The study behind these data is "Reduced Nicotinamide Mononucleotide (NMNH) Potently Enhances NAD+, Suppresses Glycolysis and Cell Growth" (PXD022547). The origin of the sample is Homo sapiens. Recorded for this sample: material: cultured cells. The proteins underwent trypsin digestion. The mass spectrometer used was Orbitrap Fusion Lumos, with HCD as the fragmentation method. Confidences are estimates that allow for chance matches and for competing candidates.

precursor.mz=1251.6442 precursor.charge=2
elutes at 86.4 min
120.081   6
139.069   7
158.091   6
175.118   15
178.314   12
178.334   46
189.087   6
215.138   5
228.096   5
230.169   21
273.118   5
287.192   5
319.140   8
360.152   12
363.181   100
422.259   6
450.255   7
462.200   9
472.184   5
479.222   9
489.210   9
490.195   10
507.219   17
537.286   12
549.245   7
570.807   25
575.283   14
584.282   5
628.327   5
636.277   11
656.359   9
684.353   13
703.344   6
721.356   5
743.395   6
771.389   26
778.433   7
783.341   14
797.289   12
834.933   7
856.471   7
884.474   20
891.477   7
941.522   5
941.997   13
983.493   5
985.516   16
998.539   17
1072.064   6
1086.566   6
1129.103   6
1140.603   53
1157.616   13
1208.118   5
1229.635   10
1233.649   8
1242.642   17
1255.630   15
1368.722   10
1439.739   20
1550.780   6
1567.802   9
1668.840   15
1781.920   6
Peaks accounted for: 175.118 is y1 | 363.181 is y3 | 549.245 is y5 | 636.277 is y6 | 783.341 is y7 | 1140.603 is y8 | 1255.630 is y9 | 1368.722 is y10 | 1439.739 is y11 | 1567.802 is y12 | 1668.840 is y13 | 834.933 is y13++ | 1781.920 is y14 | 891.477 is y14++ | 941.997 is y15++ | 998.539 is y16++ | 1072.064 is y17++ | 1129.103 is y18++ | 1157.616 is y19++ | 1208.118 is y20++ | 189.087 is b2 | 360.152 is b4 | 507.219 is b5 | 721.356 is b7 | 158.091 is y1-NH3 | 1550.780 is y12-NH3 | 228.096 is b3-H2O | 489.210 is b5-H2O | 490.195 is b5-NH3 | 703.344 is b7-H2O | 1229.635 is b12-H2O | 479.222 is a5 | 1242.642 is prec-H2O++ | 215.138 is internal LT | 273.118 is internal TGN | 319.140 is internal GNF | 120.081 is immonium F | 230.169 is whole tag
Candidate: STGNFLTLTQAIDK[TMT6plex]FSADGMR
Certainty: 99%
Matched intensity: 63%
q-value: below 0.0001
Species: Homo sapiens
Order not shown by the fragments: A17-D18, G19-M20